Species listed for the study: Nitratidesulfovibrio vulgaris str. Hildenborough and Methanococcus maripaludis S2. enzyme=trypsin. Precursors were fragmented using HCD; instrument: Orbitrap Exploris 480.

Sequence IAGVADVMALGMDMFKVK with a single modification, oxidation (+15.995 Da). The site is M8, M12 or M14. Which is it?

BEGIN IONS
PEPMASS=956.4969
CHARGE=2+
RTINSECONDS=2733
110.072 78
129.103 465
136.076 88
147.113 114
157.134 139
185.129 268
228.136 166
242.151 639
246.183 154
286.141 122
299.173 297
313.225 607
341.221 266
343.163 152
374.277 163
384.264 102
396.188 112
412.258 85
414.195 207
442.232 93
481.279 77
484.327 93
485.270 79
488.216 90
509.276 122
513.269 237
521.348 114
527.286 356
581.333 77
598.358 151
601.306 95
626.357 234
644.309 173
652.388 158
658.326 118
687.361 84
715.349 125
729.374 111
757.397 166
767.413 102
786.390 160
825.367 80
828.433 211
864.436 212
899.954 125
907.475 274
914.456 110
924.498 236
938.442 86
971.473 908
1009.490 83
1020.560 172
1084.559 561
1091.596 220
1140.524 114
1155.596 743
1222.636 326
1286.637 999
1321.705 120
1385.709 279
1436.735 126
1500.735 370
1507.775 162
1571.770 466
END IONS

Agreement with y(5) at 652.388 and y(6) at 767.413 is found for M12 but not for M14. y(8) at 971.473, y(9) at 1084.559 and y(10) at 1155.596 can be explained by M12 but not by M8. Site: M12. Peptide: IAGVADVMALGM[Oxidation]DMFKVK.

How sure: very high, 99%
Annotation: 129.103 y(1)-H2O | 147.113 y(1) | 157.134 a(2) | 185.129 b(2) | 228.136 internal AGV | 242.151 b(3) | 246.183 y(2) | 286.141 internal VAD | 299.173 internal AGVA | 313.225 a(4) | 341.221 b(4) | 343.163 internal GVAD | 374.277 y(3) | 384.264 a(5) | 412.258 b(5) | 509.276 b(6)-H2O | 521.348 y(4) | 527.286 b(6) | 598.358 a(7) | 626.357 b(7) | 652.388 y(5) | 757.397 b(8) | 767.413 y(6) | 786.390 y(14)(2+) | 828.433 b(9) | 864.436 y(16)(2+) | 899.954 y(17)(2+) | 907.475 y(8)-CH4SO | 914.456 y(7) | 924.498 precursor-CH4SO(2+) | 971.473 y(8) | 1020.560 y(9)-CH4SO | 1084.559 y(9) | 1091.596 y(10)-CH4SO | 1155.596 y(10) | 1222.636 y(11)-CH4SO | 1286.637 y(11) | 1321.705 y(12)-CH4SO | 1385.709 y(12) | 1436.735 y(13)-CH4SO | 1500.735 y(13) | 1507.775 y(14)-CH4SO | 1571.770 y(14)